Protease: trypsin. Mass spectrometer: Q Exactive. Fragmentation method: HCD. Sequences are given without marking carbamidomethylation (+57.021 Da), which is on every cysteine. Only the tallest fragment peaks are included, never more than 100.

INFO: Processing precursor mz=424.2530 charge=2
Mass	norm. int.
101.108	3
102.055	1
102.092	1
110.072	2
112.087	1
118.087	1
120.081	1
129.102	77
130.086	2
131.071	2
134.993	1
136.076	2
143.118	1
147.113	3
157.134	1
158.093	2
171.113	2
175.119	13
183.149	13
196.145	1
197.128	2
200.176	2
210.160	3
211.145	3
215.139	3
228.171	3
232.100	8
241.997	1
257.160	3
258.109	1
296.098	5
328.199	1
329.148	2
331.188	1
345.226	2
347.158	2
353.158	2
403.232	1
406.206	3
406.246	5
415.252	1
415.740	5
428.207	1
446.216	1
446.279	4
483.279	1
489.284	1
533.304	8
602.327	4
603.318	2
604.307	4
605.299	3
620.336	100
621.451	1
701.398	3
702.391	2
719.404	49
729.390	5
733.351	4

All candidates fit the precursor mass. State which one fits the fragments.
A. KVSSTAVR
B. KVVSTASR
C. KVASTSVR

Candidate A. Count the b and y ions that match: 6 for A, 4 for B and 4 for C.

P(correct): 99%
Peak assignments: 175.119 (y1) | 345.226 (y3) | 533.304 (y5) | 620.336 (y6) | 719.404 (y7) | 228.171 (b2) | 158.093 (y1-NH3) | 257.160 (y2-NH3) | 328.199 (y3-NH3) | 602.327 (y6-H2O) | 701.398 (y7-H2O) | 210.160 (b2-H2O) | 211.145 (b2-NH3) | 101.108 (a1) | 200.176 (a2) | 415.252 (prec-H2O^2) | 415.740 (prec-NH3^2) | 143.118 (internal-AV-CO) | 171.113 (internal-AV) | 347.158 (internal-SSTA) | 112.087 (imm. R-NH3)